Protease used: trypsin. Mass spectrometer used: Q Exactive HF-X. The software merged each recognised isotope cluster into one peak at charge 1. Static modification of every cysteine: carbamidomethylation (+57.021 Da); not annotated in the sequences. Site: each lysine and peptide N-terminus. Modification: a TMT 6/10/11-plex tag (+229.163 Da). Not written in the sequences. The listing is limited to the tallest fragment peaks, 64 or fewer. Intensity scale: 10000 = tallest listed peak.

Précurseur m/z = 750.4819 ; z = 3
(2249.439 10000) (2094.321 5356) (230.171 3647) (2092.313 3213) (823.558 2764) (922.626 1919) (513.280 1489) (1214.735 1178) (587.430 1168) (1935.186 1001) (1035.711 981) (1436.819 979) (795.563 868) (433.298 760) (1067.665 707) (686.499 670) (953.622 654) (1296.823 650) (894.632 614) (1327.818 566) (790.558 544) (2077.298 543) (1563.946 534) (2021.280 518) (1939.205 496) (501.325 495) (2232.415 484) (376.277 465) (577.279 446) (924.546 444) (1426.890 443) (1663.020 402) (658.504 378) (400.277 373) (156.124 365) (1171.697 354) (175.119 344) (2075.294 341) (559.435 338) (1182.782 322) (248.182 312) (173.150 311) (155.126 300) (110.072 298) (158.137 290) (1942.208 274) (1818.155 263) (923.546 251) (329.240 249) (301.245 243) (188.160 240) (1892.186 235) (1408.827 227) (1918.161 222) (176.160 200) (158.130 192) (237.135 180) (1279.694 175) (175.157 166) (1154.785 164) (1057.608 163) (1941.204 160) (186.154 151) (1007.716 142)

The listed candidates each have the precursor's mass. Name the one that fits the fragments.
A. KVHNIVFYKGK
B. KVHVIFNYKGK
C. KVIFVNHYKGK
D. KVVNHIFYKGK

Option B, KVHVIFNYKGK. Looking at matched b and y ions, we get 11 for A, 17 for B, 9 for C and 9 for D.

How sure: high, 99%
Identified fragments:
  110.072 immonium H
  230.171 whole tag
  376.277 y1
  433.298 y2
  559.435 a1
  587.430 b1
  658.504 a2
  686.499 b2
  790.558 y3
  795.563 a3
  823.558 b3
  894.632 a4
  922.626 b4
  953.622 y4
  1007.716 a5
  1035.711 b5
  1067.665 y5
  1154.785 a6
  1182.782 b6
  1214.735 y6
  1296.823 b7
  1327.818 y7
  1426.890 y8
  1563.946 y9
  1663.020 y10
  2249.439 parent